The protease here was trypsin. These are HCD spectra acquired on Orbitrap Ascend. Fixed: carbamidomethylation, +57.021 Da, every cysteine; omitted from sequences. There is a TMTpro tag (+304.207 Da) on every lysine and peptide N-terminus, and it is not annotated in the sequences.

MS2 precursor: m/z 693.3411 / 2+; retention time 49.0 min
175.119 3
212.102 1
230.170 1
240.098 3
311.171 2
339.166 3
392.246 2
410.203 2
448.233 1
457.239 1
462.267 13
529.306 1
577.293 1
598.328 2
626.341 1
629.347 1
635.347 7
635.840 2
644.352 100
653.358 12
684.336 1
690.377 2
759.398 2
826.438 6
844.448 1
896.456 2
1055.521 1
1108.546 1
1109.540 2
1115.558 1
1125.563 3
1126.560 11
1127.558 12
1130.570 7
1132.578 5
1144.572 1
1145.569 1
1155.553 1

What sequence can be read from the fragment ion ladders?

The precursor ion (m/z 693.3411, charge 2+) has a neutral mass of 1384.668 Da.

y ladder, read from the C-terminal end, beginning with water plus a proton (19.018):
y1 175.119: +156.101 = R
y? 462.267: +287.148 = tentatively M + R, order unknown
y? 577.293: +115.026 = D
y? 690.377: +113.084 = L/I
How far from the last y ion to MH+? 695.30 = an unresolved gap

From a start of one proton (1.007), the b ions read from the N-terminal end:
b1 392.246: +391.239 = S with the terminal +304.21
b2 529.306: +137.060 = H

Joining the ladders at b 529.306 and y 690.377: 167.00 = S(+79.97)

These singly charged ions give only part of the sequence: SHS(ph)LD{287.148}R. Leu and Ile weigh the same, so both are written L.

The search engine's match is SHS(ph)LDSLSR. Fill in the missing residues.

287.148 = SLS (calculated 287.148)
Calculated mass 1384.667 Da; observed 1384.668 Da.

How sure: 99%
Interpreted peaks: 175.119: y1+ | 462.267: y4+ | 577.293: y5+ | 690.377: y6+ | 392.246: b1+ | 529.306: b2+ | 759.398: y7-H3PO4+ | 896.456: y8-H3PO4+ | 598.328: b3-H3PO4+ | 826.438: b5-H3PO4+ | 457.239: b6-H3PO4++ | 644.352: prec-H3PO4++ | 684.336: prec-H2O++